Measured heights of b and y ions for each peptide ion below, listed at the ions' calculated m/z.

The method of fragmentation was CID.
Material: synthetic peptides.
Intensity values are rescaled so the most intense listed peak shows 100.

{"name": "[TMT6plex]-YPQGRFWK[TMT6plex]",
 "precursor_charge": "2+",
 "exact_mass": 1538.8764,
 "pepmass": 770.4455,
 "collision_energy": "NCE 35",
 "peakList": [[376.276,13,"y1"],[393.234,49,"b1"],[461.777,1,"y5++"],[489.772,2,"b6++"],[562.355,5,"y2"],[574.332,30,"y7++"],[582.811,8,"b7++"],[618.345,3,"b3"],[709.423,12,"y3"],[831.467,4,"b5"],[865.525,2,"y4"],[922.546,3,"y5"],[978.536,2,"b6"],[1050.605,2,"y6"],[1147.657,100,"y7"],[1164.615,5,"b7"]]}

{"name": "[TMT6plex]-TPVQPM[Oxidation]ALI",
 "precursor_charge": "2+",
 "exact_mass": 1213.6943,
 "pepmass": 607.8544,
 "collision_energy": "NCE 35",
 "peakList": [[245.186,11,"y2"],[316.223,11,"y3"],[331.218,11,"b1"],[527.339,33,"b3"],[560.311,78,"y5"],[655.398,100,"b4"],[688.370,22,"y6"],[787.438,6,"y7"],[884.491,11,"y8"],[899.486,22,"b6"],[970.523,33,"b7"]]}

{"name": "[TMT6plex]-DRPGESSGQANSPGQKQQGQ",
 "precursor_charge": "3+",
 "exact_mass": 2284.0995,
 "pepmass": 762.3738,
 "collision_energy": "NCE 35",
 "peakList": [[332.156,1,"y3"],[345.197,7,"b1"],[392.711,3,"b5++"],[435.725,6,"y8++"],[460.215,3,"y4"],[479.241,3,"y9++"],[479.743,2,"b7++"],[501.298,3,"b2"],[508.254,4,"b8++"],[536.263,2,"y10++"],[571.781,7,"y11++"],[572.283,23,"b9++"],[588.310,4,"y5"],[607.802,21,"b10++"],[655.372,6,"b4"],[664.823,58,"b11++"],[708.339,100,"b12++"],[716.369,4,"y6"],[751.353,15,"y15++"],[773.390,3,"y7"],[784.415,3,"b5"],[785.376,12,"b14++"],[815.874,1,"y16++"],[844.385,2,"y17++"],[849.406,50,"b15++"],[870.443,37,"y8"],[871.447,9,"b6"],[892.912,2,"y18++"],[913.453,56,"b16++"],[957.475,11,"y9"],[958.479,2,"b7"],[970.962,6,"y19++"],[977.482,19,"b17++"],[1015.501,3,"b8"],[1041.512,6,"b18++"],[1070.022,8,"b19++"],[1071.518,5,"y10"],[1143.559,2,"b9"],[1328.639,2,"b11"],[1415.671,4,"b12"]]}

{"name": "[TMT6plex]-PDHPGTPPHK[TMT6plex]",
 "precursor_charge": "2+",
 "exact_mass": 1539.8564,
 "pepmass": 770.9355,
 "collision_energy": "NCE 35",
 "peakList": [[376.276,100,"y1"],[433.258,8,"y6++"],[442.250,8,"b2"],[579.309,32,"b3"],[610.387,4,"y3"],[676.362,20,"b4"],[707.440,16,"y4"],[733.383,16,"b5"],[808.488,32,"y5"],[865.509,20,"y6"],[962.562,60,"y7"],[1028.536,16,"b8"],[1165.595,36,"b9"],[1214.648,12,"y9"]]}

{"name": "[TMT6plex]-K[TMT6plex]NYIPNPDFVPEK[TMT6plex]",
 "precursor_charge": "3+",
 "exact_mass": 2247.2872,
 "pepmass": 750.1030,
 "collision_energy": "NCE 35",
 "peakList": [[301.689,4,"y3++"],[351.223,3,"y4++"],[376.276,8,"y1"],[432.771,15,"b3++"],[489.313,42,"b4++"],[505.318,2,"y2"],[530.797,4,"y7++"],[537.839,2,"b5++"],[594.861,20,"b6++"],[602.371,97,"y3"],[636.345,13,"y9++"],[643.387,6,"b7++"],[692.887,2,"y10++"],[701.471,70,"b2"],[774.435,56,"b9++"],[823.969,100,"b10++"],[848.508,13,"y5"],[864.534,4,"b3"],[937.017,2,"b12++"],[963.535,2,"y6"],[977.618,38,"b4"],[1060.588,13,"y7"],[1174.631,1,"y8"],[1188.714,6,"b6"],[1271.683,14,"y9"],[1646.931,1,"b10"]]}

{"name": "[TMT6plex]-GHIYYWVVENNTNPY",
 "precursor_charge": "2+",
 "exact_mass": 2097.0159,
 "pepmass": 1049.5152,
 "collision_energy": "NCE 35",
 "peakList": [[393.177,4,"y3"],[424.251,5,"b2"],[494.225,1,"y4"],[537.335,15,"b3"],[574.808,13,"b7++"],[608.267,1,"y5"],[624.342,6,"b8++"],[688.864,6,"b9++"],[700.398,20,"b4"],[722.310,4,"y6"],[745.885,11,"b10++"],[802.907,26,"b11++"],[851.353,5,"y7"],[853.430,27,"b12++"],[863.461,48,"b5"],[910.452,100,"b13++"],[950.421,16,"y8"],[958.978,18,"b14++"],[1148.609,72,"b7"],[1235.569,6,"y10"],[1247.677,71,"b8"],[1376.720,39,"b9"],[1398.632,2,"y11"],[1490.763,12,"b10"],[1561.696,1,"y12"],[1604.806,7,"b11"],[1705.854,8,"b12"],[1819.896,16,"b13"]]}

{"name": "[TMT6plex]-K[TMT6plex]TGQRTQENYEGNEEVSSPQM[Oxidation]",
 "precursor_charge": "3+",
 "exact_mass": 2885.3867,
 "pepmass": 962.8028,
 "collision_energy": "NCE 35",
 "peakList": [[391.165,25,"y3"],[478.197,6,"y4"],[565.229,2,"y5"],[629.885,2,"b7++"],[664.297,2,"y6"],[694.407,4,"b8++"],[751.428,7,"b9++"],[793.340,2,"y7"],[832.960,12,"b10++"],[897.481,24,"b11++"],[925.992,4,"b12++"],[983.013,8,"b13++"],[1047.534,14,"b14++"],[1093.447,2,"y10"],[1112.056,43,"b15++"],[1161.590,77,"b16++"],[1205.106,43,"b17++"],[1222.489,2,"y11"],[1248.622,100,"b18++"],[1361.178,20,"b20++"],[1387.806,1,"b8"]]}

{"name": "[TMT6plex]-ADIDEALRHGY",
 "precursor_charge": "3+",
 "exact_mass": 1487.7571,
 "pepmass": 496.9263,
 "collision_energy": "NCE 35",
 "peakList": [[182.081,9,"y1"],[239.103,20,"y2"],[266.635,2,"y4++"],[301.207,3,"b1"],[323.177,13,"y5++"],[358.696,28,"y6++"],[376.162,15,"y3"],[416.234,43,"b2"],[423.217,52,"y7++"],[480.730,9,"y8++"],[529.318,30,"b3"],[532.263,32,"y4"],[537.272,41,"y9++"],[557.309,83,"b8++"],[594.786,3,"y10++"],[625.838,93,"b9++"],[644.345,100,"b4"],[645.347,74,"y5"],[654.349,37,"b10++"],[716.384,25,"y6"],[773.388,39,"b5"],[844.425,16,"b6"],[845.426,14,"y7"],[957.509,2,"b7"],[960.453,2,"y8"]]}

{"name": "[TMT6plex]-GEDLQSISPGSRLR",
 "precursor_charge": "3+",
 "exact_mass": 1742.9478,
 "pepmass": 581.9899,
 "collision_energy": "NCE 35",
 "peakList": [[175.119,5,"y1"],[266.172,1,"y4++"],[287.192,1,"b1"],[288.203,6,"y2"],[294.682,1,"y5++"],[343.209,25,"y6++"],[386.725,25,"y7++"],[416.234,7,"b2"],[443.267,6,"y8++"],[444.304,2,"y3"],[486.783,12,"y9++"],[531.336,100,"y4"],[550.812,6,"y10++"],[588.358,4,"y5"],[607.354,70,"y11++"],[644.345,30,"b4"],[664.868,11,"y12++"],[685.410,42,"y6"],[729.389,28,"y13++"],[772.442,53,"y7"],[785.425,21,"b13++"],[859.436,24,"b6"],[885.526,3,"y8"],[972.559,9,"y9"],[1059.552,7,"b8"]]}

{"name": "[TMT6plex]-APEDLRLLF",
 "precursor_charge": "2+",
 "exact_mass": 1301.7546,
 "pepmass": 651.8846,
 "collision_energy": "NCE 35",
 "peakList": [[279.170,8,"y2"],[392.254,2,"y3"],[456.261,22,"b6++"],[512.803,88,"b7++"],[569.345,100,"b8++"],[642.330,17,"b4"],[911.515,19,"b6"],[1024.599,29,"b7"],[1137.683,7,"b8"]]}

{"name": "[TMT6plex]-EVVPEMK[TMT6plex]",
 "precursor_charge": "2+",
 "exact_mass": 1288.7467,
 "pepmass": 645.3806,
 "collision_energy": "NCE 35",
 "peakList": [[359.213,21,"b1"],[376.276,8,"y1"],[458.281,44,"b2"],[507.316,22,"y2"],[557.350,74,"b3"],[636.359,9,"y3"],[733.412,100,"y4"],[783.445,13,"b5"],[832.480,22,"y5"],[914.485,4,"b6"],[931.548,14,"y6"]]}